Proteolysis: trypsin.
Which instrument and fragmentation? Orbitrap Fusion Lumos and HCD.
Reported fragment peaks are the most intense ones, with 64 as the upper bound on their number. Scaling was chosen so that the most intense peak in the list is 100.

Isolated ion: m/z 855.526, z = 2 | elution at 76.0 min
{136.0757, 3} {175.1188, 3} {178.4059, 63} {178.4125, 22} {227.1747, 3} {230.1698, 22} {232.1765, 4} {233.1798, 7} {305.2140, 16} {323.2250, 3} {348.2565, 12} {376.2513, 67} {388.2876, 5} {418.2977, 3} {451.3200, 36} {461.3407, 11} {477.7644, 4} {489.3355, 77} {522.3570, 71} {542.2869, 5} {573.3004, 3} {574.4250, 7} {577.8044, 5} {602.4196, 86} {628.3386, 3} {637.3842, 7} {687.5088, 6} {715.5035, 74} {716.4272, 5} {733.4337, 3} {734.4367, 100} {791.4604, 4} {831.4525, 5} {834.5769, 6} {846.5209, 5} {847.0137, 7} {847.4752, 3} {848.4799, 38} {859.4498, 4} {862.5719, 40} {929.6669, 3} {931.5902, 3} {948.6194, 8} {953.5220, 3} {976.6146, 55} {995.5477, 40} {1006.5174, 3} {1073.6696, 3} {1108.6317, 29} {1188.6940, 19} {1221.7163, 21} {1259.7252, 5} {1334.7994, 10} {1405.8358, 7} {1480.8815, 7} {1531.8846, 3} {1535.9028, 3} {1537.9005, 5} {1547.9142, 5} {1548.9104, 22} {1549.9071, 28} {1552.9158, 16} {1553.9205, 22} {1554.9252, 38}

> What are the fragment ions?
734.4367 -> y4, 602.4196 -> b3, 489.3355 -> b2, 715.5035 -> b4, 522.3570 -> y2, 376.2513 -> b1, 976.6146 -> b6, 995.5477 -> y6, 862.5719 -> b5, 848.4799 -> y5, 451.3200 -> y1, 1108.6317 -> y7, 1221.7163 -> y8, 1188.6940 -> b8, 305.2140 -> tag ion, 348.2565 -> a1, 461.3407 -> a2, 1334.7994 -> y9, 948.6194 -> a6, 637.3842 -> y3, 574.4250 -> a3, 847.0137 -> precursor-NH3 2+, 834.5769 -> a5, 687.5088 -> a4, 846.5209 -> precursor-H2O 2+, 831.4525 -> y5-NH3, 716.4272 -> y4-H2O, 1259.7252 -> b9, 227.1747 -> internal II, 1073.6696 -> b7

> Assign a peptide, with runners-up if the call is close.
(tmtpro)-AIILFNPDAK(tmtpro), confident

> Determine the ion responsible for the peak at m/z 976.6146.
The ion b6 accounts for m/z 976.6146: the first 6 residues (AIILFN), charge 1+.